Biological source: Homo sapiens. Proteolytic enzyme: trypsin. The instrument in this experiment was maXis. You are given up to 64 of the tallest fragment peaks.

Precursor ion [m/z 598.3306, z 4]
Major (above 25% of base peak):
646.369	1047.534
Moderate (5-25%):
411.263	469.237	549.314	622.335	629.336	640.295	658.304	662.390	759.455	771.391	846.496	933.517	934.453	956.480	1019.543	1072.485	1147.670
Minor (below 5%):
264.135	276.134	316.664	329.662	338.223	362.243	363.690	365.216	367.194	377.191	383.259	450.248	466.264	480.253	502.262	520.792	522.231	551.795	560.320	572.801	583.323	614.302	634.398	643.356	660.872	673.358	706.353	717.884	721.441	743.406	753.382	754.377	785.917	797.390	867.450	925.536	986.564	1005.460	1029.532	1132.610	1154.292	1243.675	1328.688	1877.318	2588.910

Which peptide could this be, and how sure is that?
* HHGPQTLYLPVTLSSIPVFQR: confident

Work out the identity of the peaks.
* 276.134 = int. FQ
* 329.662 = b6++
* 377.191 = b7-H2O++
* 411.263 = int. LPVT
* 450.248 = y3
* 549.314 = y4
* 572.801 = b10++
* 622.335 = b11++
* 629.336 = y5-NH3
* 640.295 = b6-H2O
* 646.369 = y5
* 658.304 = b6
* 753.382 = b7-H2O
* 754.377 = b7-NH3
* 759.455 = y6
* 771.391 = b7
* 846.496 = y7
* 933.517 = y8
* 934.453 = b8
* 1019.543 = a9
* 1029.532 = b9-H2O
* 1047.534 = b9
* 1243.675 = b11

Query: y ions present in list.
y3, y4, y5, y6, y7 and y8.

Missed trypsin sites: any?
No site was missed.

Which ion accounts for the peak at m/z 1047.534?
That's b9 at m/z 1047.534, in other words the first 9 residues (HHGPQTLYL), charge 1+.

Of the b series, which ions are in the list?
b6, b7, b8, b9, b10 and b11.